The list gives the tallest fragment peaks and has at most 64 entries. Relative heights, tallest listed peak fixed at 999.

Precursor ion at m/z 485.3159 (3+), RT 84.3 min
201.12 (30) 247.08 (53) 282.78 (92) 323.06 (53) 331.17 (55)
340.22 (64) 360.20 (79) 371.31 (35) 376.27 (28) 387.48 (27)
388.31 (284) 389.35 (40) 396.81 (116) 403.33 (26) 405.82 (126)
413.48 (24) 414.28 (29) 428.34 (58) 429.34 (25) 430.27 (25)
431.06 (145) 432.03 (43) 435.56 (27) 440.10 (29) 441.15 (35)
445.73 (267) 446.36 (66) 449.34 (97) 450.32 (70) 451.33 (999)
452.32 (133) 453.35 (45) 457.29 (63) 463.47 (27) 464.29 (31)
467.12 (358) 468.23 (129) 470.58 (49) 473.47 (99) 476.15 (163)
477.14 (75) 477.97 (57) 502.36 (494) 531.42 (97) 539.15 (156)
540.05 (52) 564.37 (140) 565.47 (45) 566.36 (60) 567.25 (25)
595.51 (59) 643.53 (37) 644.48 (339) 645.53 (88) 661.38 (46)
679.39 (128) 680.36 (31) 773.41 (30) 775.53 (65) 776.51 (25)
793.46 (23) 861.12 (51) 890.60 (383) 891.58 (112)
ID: [TMTpro]-LILMDLK[TMTpro]
Confidence: 0.80
Fragment assignments: 451.33 -> y1 +K[TMTpro] | 564.37 -> y2 +L | 282.78 -> y2²⁺ | 679.39 -> y3 +D | 405.82 -> y4²⁺ +M | 531.42 -> b2 +[TMTpro]-LI | 644.48 -> b3 +L | 775.53 -> b4 +M | 388.31 -> b4²⁺ | 890.60 -> b5 +D | 445.73 -> b5²⁺ | 502.36 -> b6²⁺ +L | 661.38 -> y3-H2O | 396.81 -> y4-H2O²⁺ | 452.32 -> y1 M+1 | 565.47 -> y2 M+1 | 645.53 -> b3 M+1 | 680.36 -> y3 M+1 | 776.51 -> b4 M+1 | 891.58 -> b5 M+1

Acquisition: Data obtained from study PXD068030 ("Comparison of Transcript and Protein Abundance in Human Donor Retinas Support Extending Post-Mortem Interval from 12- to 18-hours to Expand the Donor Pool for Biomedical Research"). Taxonomy: Homo sapiens. The study tested whether extending the post-mortem interval from 12 to 18 hours changes transcript and protein abundance in human donor retinas. Paired eyes from 7 donors were used: the right eye retina was preserved at 12 hours and the left eye at 18 hours. Proteins were measured by TMTpro 16-plex quantitative proteomics, with all samples in one multiplex split into high-pH fractions. Retina punches were lysed in SDS/TEAB by bead beating and sonication, then S-Trap trypsin digested and TMTpro 16-plex labelled. The mixture was split into 20 online high-pH fractions, then run on low-pH 140-min RP LC on an Orbitrap Eclipse with SPS-MS3. The sample: material: retina (macular punch inferior to fovea); mixed in multiplex: post-mortem interval 12 h and 18 h, 7 donors; fraction: high pH fraction 34% acetonitrile. The digesting enzyme was trypsin. Spectra were acquired by CID fragmentation; the instrument was Orbitrap Eclipse. Fragments were measured at unit resolution, so match them within 0.5 m/z.